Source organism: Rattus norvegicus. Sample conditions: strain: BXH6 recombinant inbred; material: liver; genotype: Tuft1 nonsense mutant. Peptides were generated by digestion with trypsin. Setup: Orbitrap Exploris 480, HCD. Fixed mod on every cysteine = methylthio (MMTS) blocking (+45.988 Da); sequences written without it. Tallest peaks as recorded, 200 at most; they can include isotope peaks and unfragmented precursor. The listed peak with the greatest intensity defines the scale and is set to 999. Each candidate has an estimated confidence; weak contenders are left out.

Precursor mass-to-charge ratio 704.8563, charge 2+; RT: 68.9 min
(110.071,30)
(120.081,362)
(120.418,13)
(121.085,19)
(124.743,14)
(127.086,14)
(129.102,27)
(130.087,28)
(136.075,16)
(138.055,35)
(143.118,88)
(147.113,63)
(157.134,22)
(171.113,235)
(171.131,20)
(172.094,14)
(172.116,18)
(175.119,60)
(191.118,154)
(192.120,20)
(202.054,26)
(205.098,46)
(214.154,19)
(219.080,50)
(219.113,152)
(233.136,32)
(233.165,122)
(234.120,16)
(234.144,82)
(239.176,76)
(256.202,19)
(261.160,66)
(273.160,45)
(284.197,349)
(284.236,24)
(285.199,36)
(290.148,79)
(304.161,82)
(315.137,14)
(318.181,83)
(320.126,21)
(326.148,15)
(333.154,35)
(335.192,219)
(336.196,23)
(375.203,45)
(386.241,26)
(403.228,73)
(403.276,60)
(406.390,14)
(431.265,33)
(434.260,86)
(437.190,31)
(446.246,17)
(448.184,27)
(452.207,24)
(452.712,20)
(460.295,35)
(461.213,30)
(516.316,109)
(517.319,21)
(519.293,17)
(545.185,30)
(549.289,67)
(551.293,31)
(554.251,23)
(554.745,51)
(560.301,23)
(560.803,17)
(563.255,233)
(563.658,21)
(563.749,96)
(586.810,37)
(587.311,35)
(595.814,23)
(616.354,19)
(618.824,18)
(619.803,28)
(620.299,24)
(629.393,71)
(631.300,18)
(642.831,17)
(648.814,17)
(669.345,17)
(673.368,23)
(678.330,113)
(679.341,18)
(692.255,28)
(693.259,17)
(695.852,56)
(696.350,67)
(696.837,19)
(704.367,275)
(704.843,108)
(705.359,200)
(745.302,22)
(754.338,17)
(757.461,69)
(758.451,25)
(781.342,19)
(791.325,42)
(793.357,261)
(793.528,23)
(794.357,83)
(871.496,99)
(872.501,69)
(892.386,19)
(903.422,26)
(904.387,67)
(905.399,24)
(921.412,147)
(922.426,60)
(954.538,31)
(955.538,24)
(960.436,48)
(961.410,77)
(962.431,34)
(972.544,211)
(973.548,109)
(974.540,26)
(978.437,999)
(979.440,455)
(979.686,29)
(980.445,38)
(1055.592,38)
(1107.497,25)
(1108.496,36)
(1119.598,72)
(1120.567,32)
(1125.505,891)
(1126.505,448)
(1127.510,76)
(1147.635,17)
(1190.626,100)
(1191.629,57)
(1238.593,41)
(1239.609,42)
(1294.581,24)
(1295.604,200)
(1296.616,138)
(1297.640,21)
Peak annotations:
y9 978.437
y10 1125.505
y9 iso1 979.440
y10 iso1 1126.505
F immonium 120.081
b3 284.197
y7 793.357
b2 171.113
y10(2+) 563.255
y3 335.192
y12 1295.604
y8 921.412
y12 iso1 1296.616
internal IF-28 233.165
y6 678.330
a2 143.118
y4 434.260
y7 iso1 794.357
internal GIF 318.181
y2 234.144
y9-17 961.410
y10 iso2 1127.510
prec-18(2+) iso1 696.350
y8-17 904.387
y5 549.289
internal IF 261.160
y1 147.113
prec-18(2+) 695.852
y10-17(2+) 554.745
y9-18 960.436
internal FG 205.098
internal GIFG 375.203
y11 1238.593
y9 iso2 980.445
b3 iso1 285.199
internal FGQ 333.154
b4 431.265
y8(2+) 461.213
y1-17 130.087
y11(2+) 619.803
internal FGQD 448.184
y1-18 129.102
y10-18 1107.497
y8-18(2+) 452.207
y11(2+) iso1 620.299
y3 iso1 336.196
y10-18(2+) 554.251
y8-18(2+) iso1 452.712
a3 256.202
F immonium iso1 121.085
b2 iso1 172.116
Ranking:
1. IGIFGQDEDVTSK (0.99)
PTMs: none; Molecular formula: C61H97N15O23; Calculated monoisotopic mass: 1407.6882 Da; Precursor mass error: +7.0 ppm; Share of listed intensity explained: 63%
Likely interfering peptide: AFAM(ox)TNQILVER (2+), giving y1 175.119, b2 219.113, b3 290.148, y2 304.161, y3 403.228, y4 516.316, y5 629.393, y6 757.461, y7 871.496, y8 972.544, y10 1190.626